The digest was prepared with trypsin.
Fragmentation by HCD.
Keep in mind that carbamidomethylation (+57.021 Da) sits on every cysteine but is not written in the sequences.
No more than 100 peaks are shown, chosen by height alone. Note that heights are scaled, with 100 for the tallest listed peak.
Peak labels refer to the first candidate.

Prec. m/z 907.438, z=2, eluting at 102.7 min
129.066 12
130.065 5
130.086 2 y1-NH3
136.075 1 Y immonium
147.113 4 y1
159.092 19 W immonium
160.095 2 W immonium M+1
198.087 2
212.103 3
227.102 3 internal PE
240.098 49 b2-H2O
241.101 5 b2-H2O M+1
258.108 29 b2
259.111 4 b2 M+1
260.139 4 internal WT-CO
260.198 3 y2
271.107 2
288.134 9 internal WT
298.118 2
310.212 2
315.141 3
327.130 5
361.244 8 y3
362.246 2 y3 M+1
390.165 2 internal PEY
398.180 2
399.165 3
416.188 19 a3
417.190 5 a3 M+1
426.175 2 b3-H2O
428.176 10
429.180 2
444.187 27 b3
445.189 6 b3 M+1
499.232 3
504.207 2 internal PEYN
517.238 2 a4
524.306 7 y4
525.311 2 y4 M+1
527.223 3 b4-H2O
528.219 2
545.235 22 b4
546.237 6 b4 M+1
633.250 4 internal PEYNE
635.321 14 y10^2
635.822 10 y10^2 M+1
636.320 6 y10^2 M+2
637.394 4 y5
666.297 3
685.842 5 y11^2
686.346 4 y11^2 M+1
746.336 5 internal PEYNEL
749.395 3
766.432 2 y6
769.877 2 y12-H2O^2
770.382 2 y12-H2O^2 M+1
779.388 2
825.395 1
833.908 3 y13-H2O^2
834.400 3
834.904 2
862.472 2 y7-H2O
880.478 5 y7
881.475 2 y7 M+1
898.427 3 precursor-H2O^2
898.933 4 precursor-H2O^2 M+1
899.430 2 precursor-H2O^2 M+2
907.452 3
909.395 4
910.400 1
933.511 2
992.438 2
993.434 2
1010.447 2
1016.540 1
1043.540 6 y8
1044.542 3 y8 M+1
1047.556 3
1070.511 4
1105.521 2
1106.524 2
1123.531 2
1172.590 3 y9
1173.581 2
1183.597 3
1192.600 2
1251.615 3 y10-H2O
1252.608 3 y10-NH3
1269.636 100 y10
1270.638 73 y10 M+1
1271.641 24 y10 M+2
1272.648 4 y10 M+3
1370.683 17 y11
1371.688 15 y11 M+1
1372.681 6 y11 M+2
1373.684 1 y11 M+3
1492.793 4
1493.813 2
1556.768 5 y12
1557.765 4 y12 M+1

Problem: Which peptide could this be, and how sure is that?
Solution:
#1 [+42.0106]-SQWTPEYNELYTLK (prob. 99%)

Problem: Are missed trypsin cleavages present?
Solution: Missed sites: 0.